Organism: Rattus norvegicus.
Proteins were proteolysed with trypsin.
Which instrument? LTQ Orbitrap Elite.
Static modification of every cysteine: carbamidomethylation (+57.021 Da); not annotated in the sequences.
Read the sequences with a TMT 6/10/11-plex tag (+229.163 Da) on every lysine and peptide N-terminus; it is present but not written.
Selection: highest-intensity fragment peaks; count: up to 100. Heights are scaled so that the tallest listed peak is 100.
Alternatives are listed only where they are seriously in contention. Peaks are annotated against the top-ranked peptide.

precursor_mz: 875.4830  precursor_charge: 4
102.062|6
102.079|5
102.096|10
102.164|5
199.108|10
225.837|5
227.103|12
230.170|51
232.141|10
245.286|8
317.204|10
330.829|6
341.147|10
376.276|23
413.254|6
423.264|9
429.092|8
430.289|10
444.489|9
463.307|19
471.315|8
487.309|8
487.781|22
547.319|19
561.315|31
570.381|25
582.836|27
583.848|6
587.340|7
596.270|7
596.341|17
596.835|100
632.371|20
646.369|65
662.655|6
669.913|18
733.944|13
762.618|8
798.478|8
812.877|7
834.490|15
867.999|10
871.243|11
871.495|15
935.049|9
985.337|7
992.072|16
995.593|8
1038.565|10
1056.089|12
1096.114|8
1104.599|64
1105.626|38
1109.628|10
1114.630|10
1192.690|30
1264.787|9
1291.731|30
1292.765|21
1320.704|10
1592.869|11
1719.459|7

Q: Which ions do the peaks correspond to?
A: 376.276 = y1 +K, 463.307 = y2 +S, 669.913 = y7²⁺, 733.944 = y8²⁺ +Q, 1104.599 = y15²⁺, 423.264 = b3²⁺ +EKE, 487.781 = b4²⁺ +E, 561.315 = b5²⁺ +F, 596.835 = b6²⁺ +A, 1291.731 = b7 +V, 646.369 = b7²⁺, 199.108 = int PE-CO, 227.103 = int PE, 341.147 = int PEN, 487.309 = int KE, 230.170 = tag ion

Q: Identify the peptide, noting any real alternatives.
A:
1) EKEEFAVPENSSVQQFKEEISK, probability 99%

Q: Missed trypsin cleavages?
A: 2 skipped, after K2 and K17.

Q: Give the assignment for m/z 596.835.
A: The peak at m/z 596.835 belongs to b6²⁺, i.e. the first 6 residues (EKEEFA), charge 2+.

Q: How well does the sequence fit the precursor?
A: The mass error is -1.0 ppm, as the calculated m/z is 875.4839.